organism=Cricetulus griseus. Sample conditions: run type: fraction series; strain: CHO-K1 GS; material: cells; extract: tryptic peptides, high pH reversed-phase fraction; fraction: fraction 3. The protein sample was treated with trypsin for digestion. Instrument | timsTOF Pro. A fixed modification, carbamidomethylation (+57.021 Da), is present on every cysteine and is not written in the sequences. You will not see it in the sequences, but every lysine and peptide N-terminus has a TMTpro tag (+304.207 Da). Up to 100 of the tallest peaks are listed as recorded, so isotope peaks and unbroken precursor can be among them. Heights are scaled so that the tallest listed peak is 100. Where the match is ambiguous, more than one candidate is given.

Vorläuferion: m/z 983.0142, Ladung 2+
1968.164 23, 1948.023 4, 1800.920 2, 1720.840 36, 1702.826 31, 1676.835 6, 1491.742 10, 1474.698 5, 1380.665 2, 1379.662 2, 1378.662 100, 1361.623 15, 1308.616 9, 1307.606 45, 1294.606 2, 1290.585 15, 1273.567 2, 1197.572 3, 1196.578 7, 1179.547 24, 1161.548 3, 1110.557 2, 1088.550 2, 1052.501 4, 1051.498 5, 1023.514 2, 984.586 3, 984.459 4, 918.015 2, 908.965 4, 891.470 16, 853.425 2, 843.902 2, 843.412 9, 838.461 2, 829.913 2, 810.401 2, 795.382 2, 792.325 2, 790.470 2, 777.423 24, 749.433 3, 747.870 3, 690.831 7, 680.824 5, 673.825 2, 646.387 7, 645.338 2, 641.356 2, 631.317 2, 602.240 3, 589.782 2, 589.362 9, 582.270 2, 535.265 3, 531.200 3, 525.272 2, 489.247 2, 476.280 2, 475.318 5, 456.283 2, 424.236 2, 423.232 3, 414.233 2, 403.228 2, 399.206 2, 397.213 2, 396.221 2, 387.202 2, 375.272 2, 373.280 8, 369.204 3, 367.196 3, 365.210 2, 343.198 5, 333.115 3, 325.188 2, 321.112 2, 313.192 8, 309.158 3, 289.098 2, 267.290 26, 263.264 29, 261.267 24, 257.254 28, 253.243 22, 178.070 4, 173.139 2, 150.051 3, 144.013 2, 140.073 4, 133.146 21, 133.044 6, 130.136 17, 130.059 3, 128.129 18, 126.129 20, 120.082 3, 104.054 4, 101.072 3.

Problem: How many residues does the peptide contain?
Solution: 15 residues long.

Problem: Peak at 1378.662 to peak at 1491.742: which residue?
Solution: The two peaks differ by 113.080; this matches leucine or isoleucine (L/I), residue mass 113.084.

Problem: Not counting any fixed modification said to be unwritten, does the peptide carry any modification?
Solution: No.

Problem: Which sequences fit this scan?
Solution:
1. GNLGMNCQQALQTLI (prob. 0.99)

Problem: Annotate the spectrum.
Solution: b10 1378.66 | b9 1307.61 | b13 1720.84 | b13-H2O 1702.83 | b5 777.42 | b8 1179.55 | tag reporter 133.15 | tag reporter 126.13 | tag reporter 128.13 | tag reporter 130.14 | b6 891.47 | b9-NH3 1290.59 | b10-NH3 1361.62 | b11 1491.74 | b3 589.36 | b9 iso1 1308.62 | b4 646.39 | imm(C(cam)) 133.04 | b11-NH3 1474.70 | b7 1051.50 | int(LQT) 343.20 | imm(M) 104.05 | b7 iso1 1052.50 | imm(Q) 101.07 | a5 749.43 | int(NCQQ) 531.20 | b8-H2O 1161.55 | y4-H2O 456.28 | int(LQT-H2O) 325.19 | b10 iso2 1380.67 | int(ALQT) 414.23 | int(CQ) 289.10 | b2 476.28 | b10 iso1 1379.66

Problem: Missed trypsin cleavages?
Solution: No missed sites.

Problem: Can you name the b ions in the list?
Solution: b2, b3, b4, b5, b6, b7, b8, b9, b10, b11 and b13.

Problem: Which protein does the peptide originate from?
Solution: Golgi apparatus protein 1 (GLG1, Q9Z1E9), residues 455 to 469; number of other genes with the same peptide: 1.

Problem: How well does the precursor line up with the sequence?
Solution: The m/z should be 983.0145 in theory, so the error is -0.3 ppm.